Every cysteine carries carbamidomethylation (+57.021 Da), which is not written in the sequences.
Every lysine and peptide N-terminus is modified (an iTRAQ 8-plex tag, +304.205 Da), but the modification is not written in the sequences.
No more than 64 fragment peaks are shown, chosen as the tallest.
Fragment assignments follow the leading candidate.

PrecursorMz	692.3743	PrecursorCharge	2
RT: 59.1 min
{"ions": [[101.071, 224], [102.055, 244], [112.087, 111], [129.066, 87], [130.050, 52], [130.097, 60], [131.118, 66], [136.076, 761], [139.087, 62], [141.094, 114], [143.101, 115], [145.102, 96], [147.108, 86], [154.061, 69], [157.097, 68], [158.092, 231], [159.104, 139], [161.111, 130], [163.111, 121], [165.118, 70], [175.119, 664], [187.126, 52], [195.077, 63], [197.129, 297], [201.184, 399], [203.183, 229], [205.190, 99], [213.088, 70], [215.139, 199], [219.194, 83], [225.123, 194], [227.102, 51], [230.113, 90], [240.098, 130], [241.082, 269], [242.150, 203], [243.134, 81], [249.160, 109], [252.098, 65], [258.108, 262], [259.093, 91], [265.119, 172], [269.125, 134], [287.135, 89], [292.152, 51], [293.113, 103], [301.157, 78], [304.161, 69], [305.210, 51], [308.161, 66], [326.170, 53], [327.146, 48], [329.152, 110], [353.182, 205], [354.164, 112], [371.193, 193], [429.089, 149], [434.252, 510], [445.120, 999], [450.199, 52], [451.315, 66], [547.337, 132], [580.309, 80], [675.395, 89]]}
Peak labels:
ion	m/z
y1+ +R	175.119
y2+ +E	304.161
y4+ +LY	580.309
b1+ +E	434.252
b2+ +L	547.337
b3+ +Q	675.395
y1-NH3+	158.092
y2-NH3+	287.135
y3-NH3+	450.199
internal-LQE-H2O	353.182
internal-LQE	371.193
Q immonium	101.071
E immonium	102.055
R-NH3 immonium	112.087
Y immonium	136.076
whole tag	305.210
Proposed sequence: ELQELYER
How sure: 0.99
Also possible: none
Modified residues: only the fixed ones
Precursor error: -0.6 ppm
Matched intensity: 36%
Bond coverage: 6 of 7
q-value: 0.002
Source protein: Serine/threonine-protein kinase WNK3 (Wnk3, A0A1W2Q671)
Location: 1513-1520
Neutral mass: 1382.734 Da

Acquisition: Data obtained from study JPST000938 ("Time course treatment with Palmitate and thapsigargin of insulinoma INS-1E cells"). Taxon: Rattus rattus. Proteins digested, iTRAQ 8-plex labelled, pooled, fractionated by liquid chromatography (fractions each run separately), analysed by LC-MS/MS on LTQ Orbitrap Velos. Sample details: material: INS-1E insulinoma cells; strain: INS-1E. Proteins were digested with trypsin. MS instrument: LTQ Orbitrap Velos | fragmentation: HCD.